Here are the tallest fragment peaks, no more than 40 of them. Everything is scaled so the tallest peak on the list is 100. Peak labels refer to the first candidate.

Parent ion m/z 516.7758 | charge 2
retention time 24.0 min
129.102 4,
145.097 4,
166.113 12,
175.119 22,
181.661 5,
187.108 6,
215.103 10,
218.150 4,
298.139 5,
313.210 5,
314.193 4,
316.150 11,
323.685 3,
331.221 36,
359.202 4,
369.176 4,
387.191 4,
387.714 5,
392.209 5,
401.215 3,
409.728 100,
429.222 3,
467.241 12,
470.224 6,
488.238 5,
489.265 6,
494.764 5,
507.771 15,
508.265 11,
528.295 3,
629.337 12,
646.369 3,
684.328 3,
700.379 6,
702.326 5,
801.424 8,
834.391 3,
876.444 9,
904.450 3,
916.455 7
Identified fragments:
175.119	y1
331.221	y2
646.369	y5
323.685	y5++
359.202	y6++
409.728	y7++
467.241	y8++
215.103	b2
316.150	b3
387.191	b4
488.238	b5
702.326	b7
313.210	y2-H2O
314.193	y2-NH3
429.222	y3-NH3
528.295	y4-NH3
629.337	y5-NH3
700.379	y6-NH3
801.424	y7-NH3
401.215	y7-NH3++
916.455	y8-NH3
298.139	b3-H2O
369.176	b4-H2O
470.224	b5-H2O
684.328	b7-H2O
187.108	a2
507.771	parent-H2O++
508.265	parent-NH3++
Peptide: VDTATVDRR (99%)
PTMs: none
Formula: C41H73N15O16
Calculated mass: 1031.5360 Da
Backbone bonds with an ion: 7 of 8
Protein's organism: Mycobacterium tuberculosis
Observed mass: 1031.537 Da
Order not fixed by the main ion series: V6-D7

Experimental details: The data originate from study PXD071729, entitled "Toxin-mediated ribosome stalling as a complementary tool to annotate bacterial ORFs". Sample: Mycobacterium tuberculosis H37Rv. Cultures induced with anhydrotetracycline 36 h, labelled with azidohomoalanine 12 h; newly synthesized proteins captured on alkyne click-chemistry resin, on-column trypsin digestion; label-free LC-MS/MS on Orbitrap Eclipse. Proteins were proteolysed with trypsin. Measurements were performed with Orbitrap Eclipse as the instrument.